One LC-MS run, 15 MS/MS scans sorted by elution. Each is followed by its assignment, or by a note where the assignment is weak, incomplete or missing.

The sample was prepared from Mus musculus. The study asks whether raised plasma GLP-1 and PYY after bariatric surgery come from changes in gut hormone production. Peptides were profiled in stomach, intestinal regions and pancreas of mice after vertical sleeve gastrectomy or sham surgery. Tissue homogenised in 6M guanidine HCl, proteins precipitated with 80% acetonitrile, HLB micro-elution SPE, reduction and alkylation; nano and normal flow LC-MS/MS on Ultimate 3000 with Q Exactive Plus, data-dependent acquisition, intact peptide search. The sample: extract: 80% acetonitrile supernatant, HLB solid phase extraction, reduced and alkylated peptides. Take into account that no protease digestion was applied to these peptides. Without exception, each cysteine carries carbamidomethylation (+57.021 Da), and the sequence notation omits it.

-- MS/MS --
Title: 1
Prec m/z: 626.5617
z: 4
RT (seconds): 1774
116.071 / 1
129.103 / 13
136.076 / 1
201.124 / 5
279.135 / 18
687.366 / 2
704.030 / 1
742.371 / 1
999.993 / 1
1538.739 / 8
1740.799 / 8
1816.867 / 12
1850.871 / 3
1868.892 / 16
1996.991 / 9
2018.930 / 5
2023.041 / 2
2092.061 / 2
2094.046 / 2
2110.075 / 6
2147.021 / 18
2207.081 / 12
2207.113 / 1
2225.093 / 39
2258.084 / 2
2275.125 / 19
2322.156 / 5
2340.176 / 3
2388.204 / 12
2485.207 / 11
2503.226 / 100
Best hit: DLKKSDGTRTCARLYEKSDPY, probability 0.90
Modified residues: only the fixed ones
Theoretical neutral mass: 2502.2173 Da
Precursor error: +0.2 ppm
Bonds covered: 9 of 20
Stretches of unproven order: S5-D6, G7-K17
Fragment matches: 2503.226 = parent+; 2225.093 = b19+; 2275.125 = y19+; 2147.021 = y18+; 279.135 = y2+; 2388.204 = y20+; 2207.081 = b19-H2O+; 1816.867 = y15+; 2110.075 = b18+; 2018.930 = y17+; 201.124 = a2+; 2322.156 = b20+; 687.366 = b6+; 2023.041 = b17+; 2092.061 = b18-H2O+; 2258.084 = y19-NH3+; 742.371 = b19+++; 136.076 = immonium Y; 704.030 = b18+++

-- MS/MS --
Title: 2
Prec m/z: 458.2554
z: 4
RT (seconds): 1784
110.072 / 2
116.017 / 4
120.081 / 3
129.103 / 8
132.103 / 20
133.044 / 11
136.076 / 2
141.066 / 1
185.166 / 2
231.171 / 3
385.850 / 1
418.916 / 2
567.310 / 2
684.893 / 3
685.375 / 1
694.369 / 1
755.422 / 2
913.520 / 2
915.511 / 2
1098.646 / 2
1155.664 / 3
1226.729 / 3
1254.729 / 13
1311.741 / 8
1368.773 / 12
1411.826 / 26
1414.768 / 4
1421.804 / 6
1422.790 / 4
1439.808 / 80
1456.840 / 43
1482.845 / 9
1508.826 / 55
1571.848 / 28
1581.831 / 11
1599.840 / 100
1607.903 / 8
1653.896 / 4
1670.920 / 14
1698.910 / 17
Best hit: SRRAEEKIKGVGGACVL, probability 0.99
Modified residues: only the fixed ones
Theoretical neutral mass: 1828.9942 Da
Precursor error: -0.9 ppm
Bonds covered: 8 of 16
Stretches of unproven order: S1-K9
Fragment matches: 1599.840 = b15+; 1439.808 = b14+; 1571.848 = a15+; 132.103 = y1+; 1698.910 = b16+; 1670.920 = a16+; 1254.729 = b11+; 1368.773 = b13+; 1581.831 = b15-H2O+; 133.044 = immonium C(cam); 1311.741 = b12+; 1421.804 = b14-H2O+; 1422.790 = b14-NH3+; 1155.664 = b10+; 1226.729 = a11+; 684.893 = b13++; 231.171 = y2+; 915.511 = parent++; 1098.646 = b9+; 418.916 = b11+++

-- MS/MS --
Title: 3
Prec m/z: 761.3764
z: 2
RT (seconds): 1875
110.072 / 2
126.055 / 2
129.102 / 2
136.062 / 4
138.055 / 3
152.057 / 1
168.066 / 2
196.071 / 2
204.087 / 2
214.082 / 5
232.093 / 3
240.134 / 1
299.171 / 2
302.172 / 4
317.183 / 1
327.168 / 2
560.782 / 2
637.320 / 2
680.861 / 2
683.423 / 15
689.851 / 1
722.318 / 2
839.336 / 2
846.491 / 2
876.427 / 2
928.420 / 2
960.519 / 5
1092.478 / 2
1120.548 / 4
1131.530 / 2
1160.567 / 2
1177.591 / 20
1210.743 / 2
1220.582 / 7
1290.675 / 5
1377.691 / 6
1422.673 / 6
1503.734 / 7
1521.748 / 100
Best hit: GSSLGCNYPRKPSV, probability 0.99
Modified residues: only the fixed ones
Theoretical neutral mass: 1520.7406 Da
Precursor error: -1.5 ppm
Bonds covered: 9 of 13
Stretches of unproven order: G1-S2, P9-R10, P12-V14
Fragment matches: 1521.748 = parent+; 1177.591 = y10+; 683.423 = y6+; 1220.582 = b11+; 1377.691 = y12+; 960.519 = y8+; 214.082 = b3-H2O+; 1290.675 = y11+; 1120.548 = y9+; 302.172 = y3+; 232.093 = b3+; 1160.567 = y10-NH3+; 846.491 = y7+; 327.168 = b4-H2O+; 839.336 = b8+; 560.782 = y9++; 1092.478 = b10+; 637.320 = y11-NH3++

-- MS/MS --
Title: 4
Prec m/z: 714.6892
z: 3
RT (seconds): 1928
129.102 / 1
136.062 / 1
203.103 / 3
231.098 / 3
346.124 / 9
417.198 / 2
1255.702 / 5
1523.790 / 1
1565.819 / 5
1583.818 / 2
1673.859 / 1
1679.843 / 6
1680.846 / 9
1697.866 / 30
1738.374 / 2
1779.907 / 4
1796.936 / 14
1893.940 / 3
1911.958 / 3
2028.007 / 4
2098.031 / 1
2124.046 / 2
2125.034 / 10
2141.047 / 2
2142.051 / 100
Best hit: TEDVPETDARVVGGAEARRN, probability 0.60
Fragment matches: 2142.051 = parent+; 1697.866 = y16+; 1796.936 = y17+; 1680.846 = y16-NH3+; 346.124 = b3+; 1679.843 = y16-H2O+; 1255.702 = y12+; 1779.907 = y17-NH3+; 1911.958 = y18+; 203.103 = a2+; 231.098 = b2+; 1893.940 = y18-H2O+

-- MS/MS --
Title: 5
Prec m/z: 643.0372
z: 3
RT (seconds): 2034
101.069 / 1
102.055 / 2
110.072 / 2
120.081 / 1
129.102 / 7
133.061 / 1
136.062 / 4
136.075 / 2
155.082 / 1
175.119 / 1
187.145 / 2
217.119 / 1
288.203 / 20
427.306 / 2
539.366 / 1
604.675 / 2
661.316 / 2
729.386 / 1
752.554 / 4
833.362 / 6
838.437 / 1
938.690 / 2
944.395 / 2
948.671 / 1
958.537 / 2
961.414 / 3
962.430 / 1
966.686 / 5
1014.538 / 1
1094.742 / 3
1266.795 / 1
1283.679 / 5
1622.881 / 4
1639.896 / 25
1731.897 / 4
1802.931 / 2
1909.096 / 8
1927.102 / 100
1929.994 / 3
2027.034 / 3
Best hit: LLRIKKTIQGDEEDLR, probability 0.90
Modified residues: none
Theoretical neutral mass: 1926.0898 Da
Precursor error: -0.0 ppm
Bonds covered: 7 of 15
Stretches of unproven order: L1-K6, G10-D11, E12-D14
Fragment matches: 1927.102 = parent+; 1639.896 = b14+; 288.203 = y2+; 833.362 = y7+; 966.686 = b8+; 752.554 = b6+; 1622.881 = b14-NH3+; 961.414 = y8+; 1094.742 = b9+; 938.690 = a8+; 944.395 = y8-NH3+; 427.306 = b7++; 661.316 = y5+; 102.055 = immonium E; 1266.795 = b11+; 175.119 = y1+; 948.671 = b8-H2O+; 539.366 = b9-NH3++

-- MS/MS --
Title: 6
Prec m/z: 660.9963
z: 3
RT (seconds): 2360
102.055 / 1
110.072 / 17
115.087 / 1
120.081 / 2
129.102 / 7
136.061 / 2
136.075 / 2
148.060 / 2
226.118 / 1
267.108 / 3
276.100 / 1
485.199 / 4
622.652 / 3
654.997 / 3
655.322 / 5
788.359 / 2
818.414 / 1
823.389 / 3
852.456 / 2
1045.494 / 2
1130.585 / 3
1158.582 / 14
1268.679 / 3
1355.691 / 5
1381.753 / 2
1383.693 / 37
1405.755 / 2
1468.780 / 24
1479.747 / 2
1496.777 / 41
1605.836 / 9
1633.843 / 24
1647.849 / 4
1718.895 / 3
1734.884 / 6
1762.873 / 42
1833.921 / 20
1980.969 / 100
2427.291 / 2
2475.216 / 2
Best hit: DRSASRDSGLLPQIHEAE, probability 0.90
Modified residues: none
Theoretical neutral mass: 1979.9661 Da
Precursor error: +0.5 ppm
Bonds covered: 9 of 17
Stretches of unproven order: R2-D7, S8-L10, P12-Q13
Fragment matches: 1980.969 = parent+; 1762.873 = b16+; 1496.777 = b14+; 1383.693 = b13+; 1633.843 = b15+; 1468.780 = a14+; 1833.921 = b17+; 110.072 = immonium H; 1158.582 = b11+; 1605.836 = a15+; 1734.884 = a16+; 655.322 = parent-NH3+++; 1355.691 = a13+; 485.199 = y4+; 654.997 = parent-H2O+++; 267.108 = int HE; 622.652 = y17+++; 823.389 = y7+; 1130.585 = a11+; 788.359 = b7+; 1045.494 = b10+; 1479.747 = b14-NH3+; 148.060 = y1+; 226.118 = int PQ; 102.055 = immonium E

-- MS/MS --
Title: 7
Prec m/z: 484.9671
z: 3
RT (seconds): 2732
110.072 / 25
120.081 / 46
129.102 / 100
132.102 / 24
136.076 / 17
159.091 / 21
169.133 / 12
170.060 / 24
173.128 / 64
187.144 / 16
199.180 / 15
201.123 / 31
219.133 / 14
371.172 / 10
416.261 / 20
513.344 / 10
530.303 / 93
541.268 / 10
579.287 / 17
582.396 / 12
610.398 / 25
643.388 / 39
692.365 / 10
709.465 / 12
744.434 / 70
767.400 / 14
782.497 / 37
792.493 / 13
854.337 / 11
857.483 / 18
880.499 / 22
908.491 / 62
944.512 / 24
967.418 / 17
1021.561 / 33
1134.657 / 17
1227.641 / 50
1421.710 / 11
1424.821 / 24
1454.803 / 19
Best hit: IKLASPVTLNARVA, probability 0.90
Modified residues: none
Theoretical neutral mass: 1451.8824 Da
Precursor error: -2.0 ppm
Bonds covered: 6 of 13
Stretches of unproven order: I1-S5, A11-A14
Fragment matches: 530.303 = y5+; 744.434 = y7+; 643.388 = y6+; 610.398 = b6+; 416.261 = y4+; 792.493 = b8-H2O+; 169.133 = b3-H2O++; 582.396 = a6+; 709.465 = b7+; 513.344 = b5+

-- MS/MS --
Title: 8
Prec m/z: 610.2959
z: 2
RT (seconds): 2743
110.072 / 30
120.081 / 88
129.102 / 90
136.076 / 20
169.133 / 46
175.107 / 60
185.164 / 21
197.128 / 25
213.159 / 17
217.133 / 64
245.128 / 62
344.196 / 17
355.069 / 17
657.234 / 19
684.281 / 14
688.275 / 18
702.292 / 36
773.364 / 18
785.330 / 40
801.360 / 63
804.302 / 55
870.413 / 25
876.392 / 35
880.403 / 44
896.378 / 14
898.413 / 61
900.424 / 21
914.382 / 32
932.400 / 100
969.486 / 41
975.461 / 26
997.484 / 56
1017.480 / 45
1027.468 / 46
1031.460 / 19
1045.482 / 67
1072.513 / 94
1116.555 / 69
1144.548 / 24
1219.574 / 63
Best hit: FPVEGASDLDIG, probability 0.90; or FPVDDDDKIVG, probability 0.05
Modified residues: none
Theoretical neutral mass: 1218.5768 Da
Precursor error: +0.3 ppm
Bonds covered: 5 of 11
Stretches of unproven order: E4-D10
Fragment matches (top candidate): 1072.513 = y11+; 120.081 = immonium F; 1116.555 = a11+; 217.133 = a2+; 1219.574 = parent+; 245.128 = b2+; 876.392 = y9+; 975.461 = y10+; 1144.548 = b11+; 1031.460 = b10+; 344.196 = b3+

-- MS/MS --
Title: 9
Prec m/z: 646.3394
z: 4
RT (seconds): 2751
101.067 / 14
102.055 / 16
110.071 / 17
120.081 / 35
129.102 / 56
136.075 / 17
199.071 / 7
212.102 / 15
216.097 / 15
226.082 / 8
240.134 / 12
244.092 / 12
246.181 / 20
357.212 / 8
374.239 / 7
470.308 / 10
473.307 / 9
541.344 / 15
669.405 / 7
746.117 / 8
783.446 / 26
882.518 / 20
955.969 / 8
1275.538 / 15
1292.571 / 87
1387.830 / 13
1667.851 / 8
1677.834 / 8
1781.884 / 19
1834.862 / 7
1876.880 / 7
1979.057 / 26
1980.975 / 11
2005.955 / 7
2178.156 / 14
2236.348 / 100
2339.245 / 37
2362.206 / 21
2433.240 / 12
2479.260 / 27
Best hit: NENFVGHQVLRISATDEAQVQKV, probability 0.90
Modified residues: none
Theoretical neutral mass: 2581.3249 Da
Precursor error: +1.4 ppm
Bonds covered: 7 of 22
Stretches of unproven order: N1-E2, N3-V5, G6-D16, A18-Q19, K22-V23
Fragment matches: 2339.245 = y21+; 120.081 = immonium F; 1979.057 = y18+; 246.181 = y2+; 1781.884 = b16+; 110.071 = immonium H; 102.055 = immonium E; 216.097 = a2+; 244.092 = b2+; 470.308 = int LRIS; 473.307 = y4+; 955.969 = b17++; 357.212 = y3-NH3+; 226.082 = b2-H2O+; 374.239 = y3+

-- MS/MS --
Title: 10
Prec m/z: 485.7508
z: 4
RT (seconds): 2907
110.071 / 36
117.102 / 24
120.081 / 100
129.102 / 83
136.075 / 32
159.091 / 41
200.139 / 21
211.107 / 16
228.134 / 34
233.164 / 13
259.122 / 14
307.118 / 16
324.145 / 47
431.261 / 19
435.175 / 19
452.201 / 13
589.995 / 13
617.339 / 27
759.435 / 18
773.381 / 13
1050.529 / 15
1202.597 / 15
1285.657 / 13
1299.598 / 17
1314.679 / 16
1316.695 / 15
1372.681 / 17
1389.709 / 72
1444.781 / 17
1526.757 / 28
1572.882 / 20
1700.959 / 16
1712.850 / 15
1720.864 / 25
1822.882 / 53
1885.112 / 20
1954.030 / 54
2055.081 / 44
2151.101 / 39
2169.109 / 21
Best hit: VQWHPEKAAFEWKNLG, probability 0.90
Modified residues: none
Theoretical neutral mass: 1938.9741 Da
Precursor error: +0.0 ppm
Bonds covered: 4 of 15
Stretches of unproven order: V1-Q2, W3-H4, P5-E11, K13-G16
Fragment matches: 120.081 = immonium F; 1389.709 = y12+; 1822.882 = y15-H2O+; 324.145 = int WH; 159.091 = immonium W; 110.071 = immonium H; 228.134 = b2+; 617.339 = y5+; 200.139 = a2+; 431.261 = y4+; 1372.681 = y12-NH3+; 211.107 = b2-NH3+; 1712.850 = y14+; 452.201 = int QWH

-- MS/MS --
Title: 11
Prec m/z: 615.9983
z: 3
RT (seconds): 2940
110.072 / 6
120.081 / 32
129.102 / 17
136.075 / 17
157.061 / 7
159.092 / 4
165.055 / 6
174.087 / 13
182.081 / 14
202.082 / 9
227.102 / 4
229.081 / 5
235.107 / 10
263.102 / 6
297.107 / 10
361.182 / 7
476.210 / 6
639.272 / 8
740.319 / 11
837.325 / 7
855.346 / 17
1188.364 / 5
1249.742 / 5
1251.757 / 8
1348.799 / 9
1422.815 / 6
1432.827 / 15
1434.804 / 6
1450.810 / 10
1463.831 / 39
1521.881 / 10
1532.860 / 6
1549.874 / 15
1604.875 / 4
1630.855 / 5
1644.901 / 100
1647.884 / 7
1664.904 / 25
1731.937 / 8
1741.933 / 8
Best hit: NSPDTLRQGRLLVVDY, probability 0.90
Modified residues: none
Theoretical neutral mass: 1844.9745 Da
Precursor error: -0.8 ppm
Bonds covered: 6 of 15
Stretches of unproven order: P3-D4, T5-V13
Fragment matches: 1644.901 = y14+; 1664.904 = b15+; 136.075 = immonium Y; 1549.874 = b14+; 1432.827 = y12+; 182.081 = y1+; 174.087 = a2+; 297.107 = y2+; 1450.810 = b13+; 1521.881 = a14+; 202.082 = b2+; 1731.937 = y15+; 1647.884 = b15-NH3+; 1532.860 = b14-NH3+; 1422.815 = a13+

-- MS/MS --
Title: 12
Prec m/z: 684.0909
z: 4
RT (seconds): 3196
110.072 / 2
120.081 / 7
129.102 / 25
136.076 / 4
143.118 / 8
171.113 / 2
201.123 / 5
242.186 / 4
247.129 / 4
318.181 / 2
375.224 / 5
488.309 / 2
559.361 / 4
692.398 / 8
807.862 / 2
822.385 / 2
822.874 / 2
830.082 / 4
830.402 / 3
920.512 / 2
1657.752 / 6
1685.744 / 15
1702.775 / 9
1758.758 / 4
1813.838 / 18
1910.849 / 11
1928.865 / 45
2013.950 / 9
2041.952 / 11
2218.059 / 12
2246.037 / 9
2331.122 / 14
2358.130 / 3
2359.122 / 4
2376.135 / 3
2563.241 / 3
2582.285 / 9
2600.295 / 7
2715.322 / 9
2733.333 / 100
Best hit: GLNMCRQCFRQYAKDIGFIKLD, probability 0.90
Modified residues: only the fixed ones
Theoretical neutral mass: 2732.3349 Da
Precursor error: -0.2 ppm
Bonds covered: 10 of 21
Stretches of unproven order: G1-L2, N3-Y12, G17-F18
Fragment matches: 2733.333 = parent+; 1928.865 = b15+; 1813.838 = b14+; 1685.744 = b13+; 2331.122 = a19+; 2218.059 = a18+; 2041.952 = b16+; 1910.849 = b15-H2O+; 2582.285 = b21-H2O+; 2013.950 = a16+; 2246.037 = b18+; 143.118 = a2+; 692.398 = y6+; 2600.295 = b21+; 120.081 = immonium F; 1657.752 = a13+; 375.224 = y3+; 136.076 = immonium Y; 2359.122 = b19+; 247.129 = y2+; 242.186 = int IK; 2563.241 = y20+; 171.113 = b2+; 318.181 = int IGF; 920.512 = y8+; 488.309 = y4+; 807.862 = b12++

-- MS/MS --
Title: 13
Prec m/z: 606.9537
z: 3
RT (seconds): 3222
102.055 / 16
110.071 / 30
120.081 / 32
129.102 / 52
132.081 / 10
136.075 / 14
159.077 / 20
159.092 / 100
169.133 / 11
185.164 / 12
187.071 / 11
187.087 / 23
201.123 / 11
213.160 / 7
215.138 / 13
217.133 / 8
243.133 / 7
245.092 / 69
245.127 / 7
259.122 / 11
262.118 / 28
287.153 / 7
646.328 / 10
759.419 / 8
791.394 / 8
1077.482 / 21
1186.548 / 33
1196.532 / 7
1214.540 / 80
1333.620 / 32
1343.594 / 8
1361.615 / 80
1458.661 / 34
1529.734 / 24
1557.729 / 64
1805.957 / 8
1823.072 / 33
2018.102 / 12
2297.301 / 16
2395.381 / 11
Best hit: KALESFDNGDHFPVWG, probability 0.90
Modified residues: none
Theoretical neutral mass: 1817.8373 Da
Precursor error: +1.1 ppm
Bonds covered: 6 of 15
Stretches of unproven order: K1-D7, N8-D10, W15-G16
Fragment matches: 159.092 = immonium W; 1361.615 = b12+; 1214.540 = b11+; 1557.729 = b14+; 1458.661 = b13+; 1186.548 = a11+; 120.081 = immonium F; 1333.620 = a12+; 110.071 = immonium H; 262.118 = y2+; 1529.734 = a14+; 1077.482 = b10+; 102.055 = immonium E; 215.138 = int LE-CO; 1343.594 = b12-H2O+; 217.133 = int FP-CO; 791.394 = b7+; 245.127 = int FP; 1196.532 = b11-H2O+; 243.133 = int LE

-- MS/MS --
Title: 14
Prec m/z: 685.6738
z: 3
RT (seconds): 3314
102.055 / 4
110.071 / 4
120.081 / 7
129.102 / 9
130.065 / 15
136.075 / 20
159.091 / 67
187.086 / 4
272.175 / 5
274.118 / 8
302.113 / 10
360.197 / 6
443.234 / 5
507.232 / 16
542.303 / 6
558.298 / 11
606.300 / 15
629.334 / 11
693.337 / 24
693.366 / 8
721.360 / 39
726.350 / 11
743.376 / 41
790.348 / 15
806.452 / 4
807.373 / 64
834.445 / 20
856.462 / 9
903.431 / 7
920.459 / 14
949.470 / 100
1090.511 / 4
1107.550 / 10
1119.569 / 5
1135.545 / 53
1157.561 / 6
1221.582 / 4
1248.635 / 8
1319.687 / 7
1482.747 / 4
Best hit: TRVSNYIDWINSVM[+15.9949]ARN, probability 0.99
Modified residues: oxidation on M14
Theoretical neutral mass: 2054.0004 Da
Precursor error: -0.4 ppm
Bonds covered: 10 of 16
Stretches of unproven order: T1-N5, A15-N17
Fragment matches: 949.470 = b8+; 159.091 = immonium W; 807.373 = y7+; 1135.545 = b9+; 743.376 = y7-CH4SO+; 721.360 = b6+; 693.337 = y6+; 834.445 = b7+; 136.075 = immonium Y; 507.232 = y4+; 790.348 = y7-NH3+; 606.300 = y5+; 920.459 = y8+; 629.334 = y6-CH4SO+; 558.298 = b5+; 1107.550 = a9+; 302.113 = int DW; 856.462 = y8-CH4SO+; 274.118 = int DW-CO; 1248.635 = b10+; 693.366 = a6+; 903.431 = y8-NH3+; 360.197 = y3+; 542.303 = y5-CH4SO+; 1157.561 = y10-CH4SO+; 443.234 = y4-CH4SO+; 806.452 = a7+

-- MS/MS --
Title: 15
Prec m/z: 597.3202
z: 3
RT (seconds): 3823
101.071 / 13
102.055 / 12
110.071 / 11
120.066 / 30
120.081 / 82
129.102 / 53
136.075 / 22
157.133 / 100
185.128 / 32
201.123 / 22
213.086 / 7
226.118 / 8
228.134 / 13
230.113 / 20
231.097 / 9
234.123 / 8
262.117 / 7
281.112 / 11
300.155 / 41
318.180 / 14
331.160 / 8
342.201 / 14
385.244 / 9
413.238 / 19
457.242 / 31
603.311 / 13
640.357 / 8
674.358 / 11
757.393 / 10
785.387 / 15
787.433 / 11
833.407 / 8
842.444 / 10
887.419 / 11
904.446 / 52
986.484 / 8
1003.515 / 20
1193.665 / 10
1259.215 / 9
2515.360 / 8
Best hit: AIDLLNFVAAREQTQT, probability 0.99
Modified residues: none
Theoretical neutral mass: 1788.9370 Da
Precursor error: +1.0 ppm
Bonds covered: 7 of 15
Stretches of unproven order: A1-I2, L5-F7, A10-Q15
Fragment matches: 157.133 = a2+; 120.081 = immonium F; 904.446 = y8+; 300.155 = b3+; 185.128 = b2+; 120.066 = y1+; 1003.515 = y9+; 230.113 = y2-H2O+; 413.238 = b4+; 318.180 = int FVA; 342.201 = int IDL; 101.071 = immonium Q; 228.134 = int LN; 102.055 = y1-H2O+; 787.433 = b7+; 887.419 = y8-NH3+; 231.097 = y2-NH3+; 385.244 = a4+; 331.160 = y3-H2O+; 833.407 = y7+; 986.484 = y9-NH3+; 234.123 = int NF-CO; 262.117 = int NF